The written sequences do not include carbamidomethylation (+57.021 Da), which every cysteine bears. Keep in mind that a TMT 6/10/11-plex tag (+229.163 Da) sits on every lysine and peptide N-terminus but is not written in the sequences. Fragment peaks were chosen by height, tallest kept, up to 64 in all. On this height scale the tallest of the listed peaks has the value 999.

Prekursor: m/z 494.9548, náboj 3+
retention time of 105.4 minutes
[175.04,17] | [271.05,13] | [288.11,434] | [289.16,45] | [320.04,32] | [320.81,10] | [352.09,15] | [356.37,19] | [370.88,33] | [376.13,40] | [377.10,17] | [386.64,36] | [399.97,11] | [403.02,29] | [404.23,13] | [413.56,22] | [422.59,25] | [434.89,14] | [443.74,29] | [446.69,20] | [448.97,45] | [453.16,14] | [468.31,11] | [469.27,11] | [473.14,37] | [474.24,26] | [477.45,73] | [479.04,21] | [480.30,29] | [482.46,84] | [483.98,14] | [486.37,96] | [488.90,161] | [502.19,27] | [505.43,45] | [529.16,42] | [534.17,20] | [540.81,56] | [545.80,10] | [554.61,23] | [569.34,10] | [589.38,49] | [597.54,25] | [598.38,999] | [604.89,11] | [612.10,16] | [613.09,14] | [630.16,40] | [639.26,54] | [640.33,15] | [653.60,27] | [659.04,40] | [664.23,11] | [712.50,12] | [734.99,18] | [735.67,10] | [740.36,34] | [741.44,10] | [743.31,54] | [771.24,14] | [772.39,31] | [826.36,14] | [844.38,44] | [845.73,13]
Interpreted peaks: 288.11 y(2), 320.04 y(5)(2+), 482.46 b(7)-H2O(2+), 488.90 p-H2O(3+), 502.19 y(4), 529.16 b(3), 540.81 b(8)(2+), 598.38 b(9)(2+), 639.26 y(5), 640.33 y(5) 13C, 740.36 y(6), 741.44 y(6) 13C, 743.31 b(5), 844.38 b(6)
Peptide call: GLETLTHVDLR
P(correct): 98%
Precursor error: +1.4 ppm
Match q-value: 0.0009
From protein: Leucine-rich repeat LGI family member 4 (Lgi4, Q8K1S1)
Residues the ladder does not order: G1-E3, T4-L5, L10-R11

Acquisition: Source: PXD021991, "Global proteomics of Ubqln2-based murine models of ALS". The study covers Homo sapiens and Mus musculus. Experimental condition: material: hippocampus; tmt channels: Ubqln2 knockout and wild type littermates mixed; method: TMT10-plex SPS-MS3, Orbitrap Fusion; fraction: 7. Protease for the digest: trypsin. The technique used to fragment the peptides was CID. Low-resolution MS/MS; allow 0.5 m/z on fragment masses.